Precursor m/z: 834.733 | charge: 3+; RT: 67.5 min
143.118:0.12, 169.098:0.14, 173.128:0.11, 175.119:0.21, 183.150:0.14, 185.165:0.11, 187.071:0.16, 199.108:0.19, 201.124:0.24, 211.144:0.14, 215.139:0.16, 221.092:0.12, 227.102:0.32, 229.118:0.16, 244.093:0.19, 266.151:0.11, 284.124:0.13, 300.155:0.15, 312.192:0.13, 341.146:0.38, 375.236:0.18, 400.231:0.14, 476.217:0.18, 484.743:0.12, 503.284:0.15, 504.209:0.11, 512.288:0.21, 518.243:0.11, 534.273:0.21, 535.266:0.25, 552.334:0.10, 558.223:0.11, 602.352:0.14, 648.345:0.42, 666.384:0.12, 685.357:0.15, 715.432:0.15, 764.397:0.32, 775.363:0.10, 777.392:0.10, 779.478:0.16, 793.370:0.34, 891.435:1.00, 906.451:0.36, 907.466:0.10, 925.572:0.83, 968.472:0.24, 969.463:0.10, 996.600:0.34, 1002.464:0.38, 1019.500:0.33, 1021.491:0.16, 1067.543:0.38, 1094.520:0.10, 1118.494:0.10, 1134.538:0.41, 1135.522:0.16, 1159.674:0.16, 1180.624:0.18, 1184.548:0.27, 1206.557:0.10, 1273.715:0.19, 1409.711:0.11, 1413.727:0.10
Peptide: YGEDSKLIYDLADQGGELC(cam)SLR
Posterior probability: 99%
Mods: carbamidomethylation on C19 | Chemical formula: C107H168N28O39S | Monoisotopic mass: 2501.1744 Da | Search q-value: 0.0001 | Source protein: histidine--tRNA ligase (MMYC01_200543, A0A175WIG8) | Organism: Madurella mycetomatis | Neutral mass: 2501.177 Da | Residues whose order the peaks leave open: Y1-G2, E3-L7, Y9-D10, L11-D13, S20-L21
Marked peaks: 891.435 y8, 648.345 y5, 1002.464 y9-NH3, 906.451 b8, 793.370 b7, 1019.500 y9, 1184.548 b10, 535.266 y4, 175.119 y1, 244.093 internal GGE, 375.236 y3, 300.155 internal DLA, 221.092 b2, 518.243 y4-NH3, 777.392 y6, 775.363 b7-H2O

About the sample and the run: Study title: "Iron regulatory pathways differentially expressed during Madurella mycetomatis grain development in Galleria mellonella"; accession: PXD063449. This one is from Madurella mycetomatis. Conditions of this sample: strain: MM55; material: mycelia; treatment: iron limitation; time: 7 days; medium: iron-deplete yeast nitrogen base with glucose and glutamine, pH 6.5; extract: SDS lysate, FASP tryptic digest. Protease used: trypsin. Instrument = Q Exactive; fragmentation = HCD.